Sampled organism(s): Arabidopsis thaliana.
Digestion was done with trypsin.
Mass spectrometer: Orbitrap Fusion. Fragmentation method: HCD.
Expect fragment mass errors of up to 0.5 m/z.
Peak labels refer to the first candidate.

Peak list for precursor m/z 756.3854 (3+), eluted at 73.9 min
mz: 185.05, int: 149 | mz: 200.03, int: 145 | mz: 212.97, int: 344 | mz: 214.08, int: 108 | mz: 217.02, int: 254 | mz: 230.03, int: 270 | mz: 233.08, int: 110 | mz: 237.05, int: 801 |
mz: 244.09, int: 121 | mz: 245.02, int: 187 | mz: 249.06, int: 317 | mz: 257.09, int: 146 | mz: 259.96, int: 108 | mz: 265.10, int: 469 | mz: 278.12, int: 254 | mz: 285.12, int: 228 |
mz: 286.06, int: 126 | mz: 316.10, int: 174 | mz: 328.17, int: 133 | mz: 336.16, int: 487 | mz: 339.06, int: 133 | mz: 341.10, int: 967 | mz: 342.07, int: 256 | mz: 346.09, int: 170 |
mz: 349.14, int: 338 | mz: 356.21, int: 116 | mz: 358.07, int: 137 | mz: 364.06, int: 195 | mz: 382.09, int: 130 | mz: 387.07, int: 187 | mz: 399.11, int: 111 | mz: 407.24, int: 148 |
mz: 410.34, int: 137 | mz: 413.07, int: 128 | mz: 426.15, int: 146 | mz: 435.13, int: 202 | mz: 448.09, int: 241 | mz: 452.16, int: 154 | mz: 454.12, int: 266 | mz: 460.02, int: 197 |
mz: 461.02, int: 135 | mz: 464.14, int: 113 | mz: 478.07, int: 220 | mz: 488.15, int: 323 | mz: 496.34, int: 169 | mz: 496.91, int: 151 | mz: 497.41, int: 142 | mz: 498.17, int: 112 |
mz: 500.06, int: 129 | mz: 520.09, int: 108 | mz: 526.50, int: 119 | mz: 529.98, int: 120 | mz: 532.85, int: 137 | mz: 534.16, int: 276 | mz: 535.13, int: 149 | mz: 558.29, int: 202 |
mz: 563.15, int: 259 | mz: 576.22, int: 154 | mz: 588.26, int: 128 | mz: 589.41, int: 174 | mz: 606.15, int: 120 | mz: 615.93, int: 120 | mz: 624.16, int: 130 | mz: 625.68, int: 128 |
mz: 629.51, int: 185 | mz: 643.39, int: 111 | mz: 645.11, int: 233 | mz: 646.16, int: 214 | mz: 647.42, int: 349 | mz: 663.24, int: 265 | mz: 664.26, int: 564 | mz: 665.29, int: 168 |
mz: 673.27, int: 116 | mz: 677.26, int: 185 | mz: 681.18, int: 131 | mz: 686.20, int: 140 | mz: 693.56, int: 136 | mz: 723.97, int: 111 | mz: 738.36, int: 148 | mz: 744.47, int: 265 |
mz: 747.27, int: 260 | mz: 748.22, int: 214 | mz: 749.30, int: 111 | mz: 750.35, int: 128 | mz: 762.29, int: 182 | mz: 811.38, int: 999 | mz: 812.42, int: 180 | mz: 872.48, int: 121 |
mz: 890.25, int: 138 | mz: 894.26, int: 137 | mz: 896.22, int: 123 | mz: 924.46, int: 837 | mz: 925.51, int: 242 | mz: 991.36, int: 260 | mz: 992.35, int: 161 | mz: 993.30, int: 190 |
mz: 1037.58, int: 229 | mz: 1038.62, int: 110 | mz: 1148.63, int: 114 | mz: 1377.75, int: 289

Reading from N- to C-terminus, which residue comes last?
Lysine, i.e. K.

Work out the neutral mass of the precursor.
It is 2266.134 Da, since (m/z − 1.00728) × 3 gives that value.

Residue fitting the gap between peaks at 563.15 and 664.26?
The spacing comes out at 101.11. That corresponds to threonine (T), residue mass 101.05.

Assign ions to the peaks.
a2	237.05
b2	265.10
y2	278.12
b3	336.16
y3	349.14
b4	407.24
y4	448.09
y5	563.15
b6-H2O	588.26
b12²⁺	615.93
b7	663.24
y6	664.26
y6 iso1	665.29
b8	762.29
y7	811.38
y7 iso1	812.42
y8	924.46
y8 iso1	925.51
y9	1037.58
y9 iso1	1038.62
y12	1377.75

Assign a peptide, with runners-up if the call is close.
TYAAAQGVQPDQIIFTDVAMK, 99%